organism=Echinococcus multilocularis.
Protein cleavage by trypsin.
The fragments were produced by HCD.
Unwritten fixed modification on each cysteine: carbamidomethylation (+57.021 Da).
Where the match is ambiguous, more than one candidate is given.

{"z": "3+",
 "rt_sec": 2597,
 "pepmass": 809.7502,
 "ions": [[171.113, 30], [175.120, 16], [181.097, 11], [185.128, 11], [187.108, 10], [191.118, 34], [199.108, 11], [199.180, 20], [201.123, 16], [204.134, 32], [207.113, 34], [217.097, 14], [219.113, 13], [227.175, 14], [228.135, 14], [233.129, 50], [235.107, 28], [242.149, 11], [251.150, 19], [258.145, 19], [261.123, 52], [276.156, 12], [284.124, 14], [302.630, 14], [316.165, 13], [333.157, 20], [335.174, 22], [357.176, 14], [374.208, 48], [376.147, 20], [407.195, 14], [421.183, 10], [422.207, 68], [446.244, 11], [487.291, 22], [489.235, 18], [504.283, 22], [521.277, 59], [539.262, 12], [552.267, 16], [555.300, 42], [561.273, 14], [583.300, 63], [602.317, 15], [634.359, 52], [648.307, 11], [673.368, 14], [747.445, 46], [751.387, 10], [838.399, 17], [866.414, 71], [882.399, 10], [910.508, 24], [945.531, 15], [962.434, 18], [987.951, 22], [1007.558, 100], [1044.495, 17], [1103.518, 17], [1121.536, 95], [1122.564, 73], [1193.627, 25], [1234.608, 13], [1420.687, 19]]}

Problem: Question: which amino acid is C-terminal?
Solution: K (lysine).

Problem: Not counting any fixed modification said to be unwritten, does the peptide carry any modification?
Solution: No modification to report.

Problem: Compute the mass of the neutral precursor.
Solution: 2426.229 Da = 3 × (m/z − 1.00728).

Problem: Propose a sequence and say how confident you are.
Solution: AFNLHPADPTGLADPYLIVSMGK
Confidence: 0.99

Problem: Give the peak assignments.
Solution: y9 at 1007.558, b11 at 1121.536, b8 at 866.414, y4 at 422.207, b5 at 583.300, y5 at 521.277, y6 at 634.359, int PY at 261.123, int PY-CO at 233.129, int PYL at 374.208, y7 at 747.445, a5 at 555.300, a2 at 191.118, y2 at 204.134, int GL at 171.113, y11 at 1193.627, y8 at 910.508, y9++ at 504.283, y3 at 335.174, int PYLI at 487.291, int LI-CO at 199.180, b3 at 333.157, b14 at 1420.687, int LH at 251.150, int DPYL at 489.235, b11-H2O at 1103.518, b11-H2O++ at 552.267, y13-H2O++ at 673.368, int GLAD at 357.176, int LI at 227.175, int NL at 228.135, int PAD at 284.124, b11++ at 561.273, b2 at 219.113, b12 at 1234.608, b4 at 446.244, int GLA at 242.149, int PT at 199.108, int PT-H2O at 181.097, int LA at 185.128, int HPAD at 421.183, y2-NH3 at 187.108, b7 at 751.387

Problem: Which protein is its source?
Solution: Otoferlin (A0A0S4MK67), residues 1668 to 1690.

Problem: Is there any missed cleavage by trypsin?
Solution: None were missed.

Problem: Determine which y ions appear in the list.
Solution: y2, y3, y4, y5, y6, y7, y8, y9 and y11.